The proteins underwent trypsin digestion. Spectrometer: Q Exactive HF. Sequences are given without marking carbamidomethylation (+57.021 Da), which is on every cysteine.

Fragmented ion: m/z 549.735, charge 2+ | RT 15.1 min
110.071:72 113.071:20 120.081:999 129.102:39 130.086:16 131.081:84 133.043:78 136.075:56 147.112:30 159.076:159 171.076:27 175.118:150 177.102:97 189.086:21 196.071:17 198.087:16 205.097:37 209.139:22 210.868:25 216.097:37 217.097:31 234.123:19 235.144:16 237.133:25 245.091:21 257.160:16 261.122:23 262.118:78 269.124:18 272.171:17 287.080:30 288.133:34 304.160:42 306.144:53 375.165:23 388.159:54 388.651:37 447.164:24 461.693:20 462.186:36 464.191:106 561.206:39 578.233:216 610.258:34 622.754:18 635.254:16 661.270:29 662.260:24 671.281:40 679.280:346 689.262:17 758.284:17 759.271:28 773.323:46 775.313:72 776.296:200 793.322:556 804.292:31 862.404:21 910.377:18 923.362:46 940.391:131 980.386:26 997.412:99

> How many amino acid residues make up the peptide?
A total of 9 residues.

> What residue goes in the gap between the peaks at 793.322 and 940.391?
Taking the difference yields 147.069, in agreement with phenylalanine (F), residue mass 147.068.

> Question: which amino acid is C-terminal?
R, that is, arginine.

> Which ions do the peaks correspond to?
175.12 → y1 +R
304.16 → y2 +E
464.19 → y3 +C
578.23 → y4 +N
679.28 → y5 +T
793.32 → y6 +N
940.39 → y7 +F
997.41 → y8 +G
159.08 → b2 +TG
306.14 → b3 +F
447.16 → y3-17
561.21 → y4-17
661.27 → y5-18
662.26 → y5-17
775.31 → y6-18
776.30 → y6-17
388.16 → y6-18(2+)
388.65 → y6-17(2+)
923.36 → y7-17
461.69 → y7-18(2+)
462.19 → y7-17(2+)
980.39 → y8-17
288.13 → b3-18
131.08 → a2
177.10 → int(GF-28)
198.09 → int(NT-18)
205.10 → int(GF)
216.10 → int(NT)
234.12 → int(FN-28)
262.12 → int(FN)
120.08 → immonium F
133.04 → immonium C(cam)

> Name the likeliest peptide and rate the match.
TGFNTNCER (very strong)

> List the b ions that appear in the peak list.
b2 and b3.

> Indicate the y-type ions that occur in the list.
y1, y2, y3, y4, y5, y6, y7 and y8.

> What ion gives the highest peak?
Peak at m/z 120.081, assigned immonium F: the immonium ion of phenylalanine.

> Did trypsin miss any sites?
It has none.